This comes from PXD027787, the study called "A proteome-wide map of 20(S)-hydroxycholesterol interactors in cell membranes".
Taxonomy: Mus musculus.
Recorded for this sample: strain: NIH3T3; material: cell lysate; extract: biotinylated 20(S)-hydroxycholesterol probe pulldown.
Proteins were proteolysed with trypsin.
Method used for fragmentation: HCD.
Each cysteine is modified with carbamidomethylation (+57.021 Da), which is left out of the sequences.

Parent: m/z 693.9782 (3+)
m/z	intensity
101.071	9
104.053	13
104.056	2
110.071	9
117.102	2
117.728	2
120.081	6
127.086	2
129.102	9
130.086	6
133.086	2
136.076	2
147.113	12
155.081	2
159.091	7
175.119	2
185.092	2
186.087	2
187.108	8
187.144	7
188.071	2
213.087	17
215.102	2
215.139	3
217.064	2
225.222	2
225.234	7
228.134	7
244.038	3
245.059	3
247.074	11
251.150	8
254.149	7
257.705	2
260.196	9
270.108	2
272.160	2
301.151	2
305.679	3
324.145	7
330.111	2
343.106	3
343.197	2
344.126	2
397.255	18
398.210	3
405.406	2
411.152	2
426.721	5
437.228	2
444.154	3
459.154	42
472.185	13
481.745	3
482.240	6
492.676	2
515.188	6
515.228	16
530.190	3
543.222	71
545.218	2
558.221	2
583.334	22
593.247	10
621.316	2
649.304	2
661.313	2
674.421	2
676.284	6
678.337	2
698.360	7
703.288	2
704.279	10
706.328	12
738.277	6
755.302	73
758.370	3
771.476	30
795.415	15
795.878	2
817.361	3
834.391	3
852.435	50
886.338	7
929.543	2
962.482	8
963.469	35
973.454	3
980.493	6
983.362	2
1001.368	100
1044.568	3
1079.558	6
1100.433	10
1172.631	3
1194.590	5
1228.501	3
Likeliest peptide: M[Oxidation]D[Dehydrated]INAPDMDVQGPDWHLK
Confidence: 85%
PTMs: oxidation on M1 and dehydration on D2
Molecular formula: C90H134N24O29S2
Calculated monoisotopic mass: 2078.9190 Da
Intensity explained: 79%
Bonds covered: 14 of 17
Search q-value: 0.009
Protein match: AHNAK nucleoprotein (Ahnak, E9Q616)
Order not fixed by the main ion series: M1-D2, I3-N4, P6-D7
Ions assigned: [(101.07, "Imm-Q"), (104.05, "Imm-M"), (110.07, "Imm-H"), (127.09, "int GP-28"), (129.10, "y_1-18"), (130.09, "y_1-17"), (147.11, "y_1"), (155.08, "int GP"), (159.09, "Imm-W"), (185.09, "int PD-28"), (186.09, "int NA"), (187.11, "int DV-28"), (213.09, "int PD"), (215.10, "int DV"), (217.06, "a_2"), (228.13, "int IN"), (245.06, "b_2"), (247.07, "int DM"), (251.15, "int HL"), (260.20, "y_2"), (270.11, "int GPD"), (324.15, "int WH"), (344.13, "int PDM"), (397.26, "y_3"), (398.21, "y_6(2+)"), (426.72, "y_7(2+)"), (437.23, "int WHL"), (459.15, "int PDMD"), (472.19, "b_4"), (481.75, "y_8-18(2+)"), (482.24, "y_8-17(2+)"), (515.23, "a_5"), (543.22, "b_5"), (558.22, "int PDMDV"), (583.33, "y_4"), (649.30, "int PDWHL"), (698.36, "y_5"), (738.28, "b_7-17"), (755.30, "b_7"), (795.42, "y_6"), (795.88, "y_14-18(2+)"), (852.44, "y_7"), (886.34, "b_8"), (962.48, "y_8-18"), (963.47, "y_8-17"), (980.49, "y_8"), (983.36, "b_9-18"), (1001.37, "b_9"), (1079.56, "y_9"), (1100.43, "b_10"), (1194.59, "y_10"), (1228.50, "b_11")]